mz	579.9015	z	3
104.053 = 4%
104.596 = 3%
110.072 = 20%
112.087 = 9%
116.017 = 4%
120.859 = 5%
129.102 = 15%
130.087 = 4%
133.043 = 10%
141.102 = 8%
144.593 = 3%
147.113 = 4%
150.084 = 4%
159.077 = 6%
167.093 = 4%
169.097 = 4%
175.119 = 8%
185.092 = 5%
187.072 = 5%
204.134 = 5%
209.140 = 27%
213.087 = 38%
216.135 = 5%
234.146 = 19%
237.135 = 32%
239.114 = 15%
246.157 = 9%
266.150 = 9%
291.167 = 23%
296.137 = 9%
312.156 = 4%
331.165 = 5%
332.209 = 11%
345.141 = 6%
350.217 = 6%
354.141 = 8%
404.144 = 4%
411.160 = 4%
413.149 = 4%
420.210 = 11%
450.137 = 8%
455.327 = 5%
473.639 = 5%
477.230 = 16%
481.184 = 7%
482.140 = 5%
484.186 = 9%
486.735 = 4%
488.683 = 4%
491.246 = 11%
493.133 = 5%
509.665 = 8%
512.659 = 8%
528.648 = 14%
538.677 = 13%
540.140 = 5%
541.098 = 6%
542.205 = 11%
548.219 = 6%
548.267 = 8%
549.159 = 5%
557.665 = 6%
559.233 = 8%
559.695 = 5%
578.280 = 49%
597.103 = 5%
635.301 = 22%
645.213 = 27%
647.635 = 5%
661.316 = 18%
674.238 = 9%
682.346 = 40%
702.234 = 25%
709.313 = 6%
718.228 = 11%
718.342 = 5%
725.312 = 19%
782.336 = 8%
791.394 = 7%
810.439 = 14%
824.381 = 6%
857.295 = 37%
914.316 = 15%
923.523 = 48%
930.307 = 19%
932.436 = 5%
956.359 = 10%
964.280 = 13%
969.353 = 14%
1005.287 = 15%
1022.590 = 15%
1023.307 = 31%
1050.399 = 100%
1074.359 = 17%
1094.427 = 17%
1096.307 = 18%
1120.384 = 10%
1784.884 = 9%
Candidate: [Carbamidomethyl]-THDMC[Carbamidomethyl]PDVM[Oxidation]SAGESK, 40% / THDMC[Carbamidomethyl]PDVM[Oxidation]SAGE[Carbamidomethyl]SK, 20% / THDM[Carbamidomethyl]C[Carbamidomethyl]PDVM[Oxidation]SAGESK, 10% / THD[Carbamidomethyl]MC[Carbamidomethyl]PDVM[Oxidation]SAGESK, 10% / other, 20%
The site of the modification is ambiguous.
Fragment annotation (top candidate): 104.053 -> immonium M; 110.072 -> immonium H; 129.102 -> y1-H2O+; 130.087 -> y1-NH3+; 133.043 -> immonium C(cam); 147.113 -> y1+; 159.077 -> b1+; 216.135 -> y2-H2O+; 234.146 -> y2+; 296.137 -> b2+; 411.160 -> b3+; 420.210 -> y4+; 491.246 -> y5+; 542.205 -> b4+; 578.280 -> y6+; 661.316 -> y7-CH4SO+; 674.238 -> a5+; 702.234 -> b5+; 725.312 -> y7+; 824.381 -> y8+; 914.316 -> b7+

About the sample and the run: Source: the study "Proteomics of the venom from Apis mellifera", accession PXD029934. The origin of the sample is Apis mellifera. Recorded for this sample: material: crude venom. Digestion enzyme: trypsin. The measurements were made on Q Exactive HF-X.